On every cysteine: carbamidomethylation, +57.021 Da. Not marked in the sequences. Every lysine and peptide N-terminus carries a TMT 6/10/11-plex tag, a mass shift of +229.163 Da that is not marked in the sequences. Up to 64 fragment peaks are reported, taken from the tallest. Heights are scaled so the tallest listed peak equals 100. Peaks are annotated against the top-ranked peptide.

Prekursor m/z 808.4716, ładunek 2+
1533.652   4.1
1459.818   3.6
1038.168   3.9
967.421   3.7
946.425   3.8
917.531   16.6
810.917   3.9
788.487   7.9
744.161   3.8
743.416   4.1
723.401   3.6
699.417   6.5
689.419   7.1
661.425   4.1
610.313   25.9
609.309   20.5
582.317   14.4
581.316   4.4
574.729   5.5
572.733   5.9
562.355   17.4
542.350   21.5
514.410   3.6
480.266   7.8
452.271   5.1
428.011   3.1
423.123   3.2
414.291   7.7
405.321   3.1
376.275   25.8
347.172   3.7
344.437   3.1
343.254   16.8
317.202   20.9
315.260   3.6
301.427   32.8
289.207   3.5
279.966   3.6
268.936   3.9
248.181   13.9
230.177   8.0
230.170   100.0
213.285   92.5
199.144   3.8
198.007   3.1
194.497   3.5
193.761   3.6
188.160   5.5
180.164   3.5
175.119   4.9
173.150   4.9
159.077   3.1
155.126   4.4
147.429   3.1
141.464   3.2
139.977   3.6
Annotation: y1 = 376.275, y2 = 562.355, y3 = 699.417, b1 = 343.254, b2 = 414.291, b3 = 542.350, b4 = 689.419, b5 = 788.487, b6 = 917.531, a1 = 315.260, a4 = 661.425, int. AQF = 347.172, cleaved tag = 230.170
Sequences that fit:
1) LAQFVEHWK (0.99)
Monoisotopic mass: 1614.9288 Da; Precursor error: -0.1 ppm; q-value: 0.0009; Protein: Spectrin alpha chain, non-erythrocytic 1 (Sptan1, P16546); Position in protein: 1845-1853; Organism: Mus musculus

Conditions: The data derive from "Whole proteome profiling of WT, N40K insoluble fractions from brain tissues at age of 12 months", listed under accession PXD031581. Sample source (organism): Mus musculus. Conditions of this sample: run type: fraction series; material: hippocampus; time: 12 months of age; extract: RIPA-insoluble fraction (8 M urea, 2% SDS); tmt mix: wild type and N40K transgenic; fraction: 36. Cleavage enzyme: trypsin. Acquisition: HCD on Q Exactive HF.